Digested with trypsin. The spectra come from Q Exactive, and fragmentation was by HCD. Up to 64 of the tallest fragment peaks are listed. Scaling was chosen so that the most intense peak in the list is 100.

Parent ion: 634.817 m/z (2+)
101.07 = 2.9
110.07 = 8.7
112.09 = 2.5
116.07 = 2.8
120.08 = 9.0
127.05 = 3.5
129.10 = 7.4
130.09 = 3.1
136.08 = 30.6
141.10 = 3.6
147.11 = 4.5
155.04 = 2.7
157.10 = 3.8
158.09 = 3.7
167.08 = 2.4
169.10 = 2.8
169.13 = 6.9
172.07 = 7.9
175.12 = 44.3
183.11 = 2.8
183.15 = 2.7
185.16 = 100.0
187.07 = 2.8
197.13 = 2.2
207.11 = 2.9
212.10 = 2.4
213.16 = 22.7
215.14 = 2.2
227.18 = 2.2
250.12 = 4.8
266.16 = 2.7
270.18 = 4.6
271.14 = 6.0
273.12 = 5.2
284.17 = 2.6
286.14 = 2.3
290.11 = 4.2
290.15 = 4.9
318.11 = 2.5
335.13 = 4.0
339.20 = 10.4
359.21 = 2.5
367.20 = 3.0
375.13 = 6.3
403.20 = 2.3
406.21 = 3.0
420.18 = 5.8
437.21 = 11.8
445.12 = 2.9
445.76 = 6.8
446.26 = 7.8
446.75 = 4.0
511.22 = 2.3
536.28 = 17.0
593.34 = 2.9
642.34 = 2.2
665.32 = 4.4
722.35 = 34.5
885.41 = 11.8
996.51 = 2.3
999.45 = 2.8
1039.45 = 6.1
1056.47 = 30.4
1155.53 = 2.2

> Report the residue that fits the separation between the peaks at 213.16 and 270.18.
The spacing comes out at 57.02. That corresponds to glycine (G), residue mass 57.02.

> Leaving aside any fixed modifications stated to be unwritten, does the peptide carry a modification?
No modifications to list.

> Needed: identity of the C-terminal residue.
Arginine, written R.

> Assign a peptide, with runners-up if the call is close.
LVGNYGEVFDR - confident, 99%

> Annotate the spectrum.
112.09 R-NH3 immonium | 120.08 F immonium | 129.10 internal VG-CO | 136.08 Y immonium | 157.10 internal VG | 158.09 y1-NH3 | 172.07 internal GN | 175.12 y1 | 185.16 a2 | 187.07 internal GE | 213.16 b2 | 270.18 b3 | 271.14 internal VGN | 273.12 y2-NH3 | 286.14 internal GEV | 290.15 y2 | 335.13 internal GNY | 367.20 b4-NH3 | 420.18 y3-NH3 | 437.21 y3 | 536.28 y4 | 665.32 y5 | 722.35 y6 | 885.41 y7 | 999.45 y8 | 1039.45 y9-NH3 | 1056.47 y9